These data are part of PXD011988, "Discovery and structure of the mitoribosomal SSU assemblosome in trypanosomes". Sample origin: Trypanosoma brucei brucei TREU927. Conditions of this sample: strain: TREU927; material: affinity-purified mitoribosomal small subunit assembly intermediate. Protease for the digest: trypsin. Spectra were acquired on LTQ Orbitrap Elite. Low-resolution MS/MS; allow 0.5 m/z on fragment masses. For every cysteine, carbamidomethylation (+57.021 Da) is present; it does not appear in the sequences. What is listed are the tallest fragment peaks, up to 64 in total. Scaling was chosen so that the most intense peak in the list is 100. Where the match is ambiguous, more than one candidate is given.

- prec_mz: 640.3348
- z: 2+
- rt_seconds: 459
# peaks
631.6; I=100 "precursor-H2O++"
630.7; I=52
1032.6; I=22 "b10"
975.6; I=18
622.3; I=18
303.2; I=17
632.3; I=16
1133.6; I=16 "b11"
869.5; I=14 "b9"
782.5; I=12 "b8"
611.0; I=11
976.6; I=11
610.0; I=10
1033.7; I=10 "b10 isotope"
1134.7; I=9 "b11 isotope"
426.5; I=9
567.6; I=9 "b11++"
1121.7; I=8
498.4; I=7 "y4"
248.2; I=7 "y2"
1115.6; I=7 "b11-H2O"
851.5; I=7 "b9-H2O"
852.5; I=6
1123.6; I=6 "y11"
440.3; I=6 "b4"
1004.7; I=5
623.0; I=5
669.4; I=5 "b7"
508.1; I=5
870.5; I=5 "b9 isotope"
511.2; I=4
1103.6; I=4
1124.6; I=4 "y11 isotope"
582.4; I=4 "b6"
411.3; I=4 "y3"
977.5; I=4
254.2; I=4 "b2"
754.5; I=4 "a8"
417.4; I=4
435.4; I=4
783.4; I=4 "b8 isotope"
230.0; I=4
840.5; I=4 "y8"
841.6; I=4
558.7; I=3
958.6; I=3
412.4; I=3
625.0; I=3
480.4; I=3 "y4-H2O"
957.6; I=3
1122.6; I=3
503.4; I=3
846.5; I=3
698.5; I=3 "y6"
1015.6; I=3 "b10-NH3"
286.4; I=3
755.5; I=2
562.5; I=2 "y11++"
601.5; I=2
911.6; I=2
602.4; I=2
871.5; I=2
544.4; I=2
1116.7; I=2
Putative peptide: RPGEAASLSYTK
Probability: 0.99
Modified residues: none
Elemental formula: C55H90N16O19
Mass error: -1.4 ppm
Matched intensity: 52%
Cleavages seen: 9 of 11
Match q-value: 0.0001
Source protein: Uncharacterized protein (Tb05.1P6.140, Q57ZS6)
Stretches of unproven order: G3-E4